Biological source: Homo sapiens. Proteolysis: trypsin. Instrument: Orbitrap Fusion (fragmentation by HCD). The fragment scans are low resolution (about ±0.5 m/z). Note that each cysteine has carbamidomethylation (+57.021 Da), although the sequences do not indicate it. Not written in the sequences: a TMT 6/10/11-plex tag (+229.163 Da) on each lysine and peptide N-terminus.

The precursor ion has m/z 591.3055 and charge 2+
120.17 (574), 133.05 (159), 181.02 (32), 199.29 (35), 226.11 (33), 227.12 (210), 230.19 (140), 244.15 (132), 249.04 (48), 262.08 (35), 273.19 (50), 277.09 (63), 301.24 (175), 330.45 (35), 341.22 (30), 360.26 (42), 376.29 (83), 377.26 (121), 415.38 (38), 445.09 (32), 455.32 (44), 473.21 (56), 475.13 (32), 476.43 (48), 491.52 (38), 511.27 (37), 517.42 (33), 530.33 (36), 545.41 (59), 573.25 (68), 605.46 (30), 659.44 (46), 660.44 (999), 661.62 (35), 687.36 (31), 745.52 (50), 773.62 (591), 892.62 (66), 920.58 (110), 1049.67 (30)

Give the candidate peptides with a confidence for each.
1) APFDLFEN - 99%

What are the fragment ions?
133.05 -> y1 | 262.08 -> y2 | 301.24 -> b1 | 545.41 -> b3 | 660.44 -> b4 | 773.62 -> b5 | 920.58 -> b6 | 1049.67 -> b7 | 244.15 -> y2-H2O | 273.19 -> a1 | 517.42 -> a3 | 745.52 -> a5 | 892.62 -> a6 | 120.17 -> Imm-F | 661.62 -> b4 isotope

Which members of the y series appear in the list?
y1 and y2.

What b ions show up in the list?
b1, b3, b4, b5, b6 and b7.

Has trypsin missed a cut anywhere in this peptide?
No missed sites.

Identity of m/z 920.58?
m/z 920.58 is b6: the first 6 residues (APFDLF), charge 1+.